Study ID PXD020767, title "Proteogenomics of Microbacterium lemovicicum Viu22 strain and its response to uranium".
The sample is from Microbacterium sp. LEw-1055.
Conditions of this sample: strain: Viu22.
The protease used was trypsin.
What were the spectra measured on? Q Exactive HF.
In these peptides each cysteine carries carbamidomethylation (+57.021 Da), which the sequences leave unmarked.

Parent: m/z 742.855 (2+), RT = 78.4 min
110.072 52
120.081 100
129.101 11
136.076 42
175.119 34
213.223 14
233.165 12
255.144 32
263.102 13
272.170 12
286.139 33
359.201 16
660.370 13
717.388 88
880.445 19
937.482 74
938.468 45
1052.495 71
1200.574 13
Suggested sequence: GDLFDGYGSTLSPR
Match confidence: confident, 99%
Modified residues: none
Calculated monoisotopic mass: 1483.6943 Da
Explained intensity: 79%
Order taken from the database: G1-L3, S9-L11
Assignments: 120.081 Imm-F; 717.388 y7; 937.482 y9; 1052.495 y10; 136.076 Imm-Y; 175.119 y1; 286.139 b3; 255.144 y2-NH3; 880.445 y8; 359.201 y3; 263.102 int. FD; 660.370 y6; 272.170 y2